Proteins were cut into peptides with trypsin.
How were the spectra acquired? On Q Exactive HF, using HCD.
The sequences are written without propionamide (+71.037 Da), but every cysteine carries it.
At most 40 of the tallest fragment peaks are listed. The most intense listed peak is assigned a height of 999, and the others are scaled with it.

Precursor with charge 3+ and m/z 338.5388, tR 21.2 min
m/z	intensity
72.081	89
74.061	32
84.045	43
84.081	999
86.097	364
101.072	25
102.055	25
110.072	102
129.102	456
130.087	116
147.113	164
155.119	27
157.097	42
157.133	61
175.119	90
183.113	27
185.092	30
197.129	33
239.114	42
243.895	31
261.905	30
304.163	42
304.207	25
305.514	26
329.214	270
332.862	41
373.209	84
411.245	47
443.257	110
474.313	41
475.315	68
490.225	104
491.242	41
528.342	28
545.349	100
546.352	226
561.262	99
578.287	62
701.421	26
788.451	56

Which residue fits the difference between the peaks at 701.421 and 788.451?
The gap comes to 87.030. The residue that fits is serine (S), residue mass 87.032.

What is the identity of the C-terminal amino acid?
That is lysine (K).

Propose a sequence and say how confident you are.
{"KPSSLKPEK": "very strong"}

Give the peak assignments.
y1 at 147.113 | y1²⁺ at 74.061 | y3 at 373.209 | y6 at 701.421 | y7 at 788.451 | y8²⁺ at 443.257 | b3²⁺ at 157.097 | y1-H2O at 129.102 | y1-NH3 at 130.087 | precursor-NH3³⁺ at 332.862 | imm. E-H2O at 84.045 | imm. K-NH3 at 84.081 | imm. L/I at 86.097 | imm. E at 102.055

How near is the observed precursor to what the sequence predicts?
The deviation from the calculated m/z of 338.5378 is +2.8 ppm.

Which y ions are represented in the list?
y1, y3, y6, y7 and y8.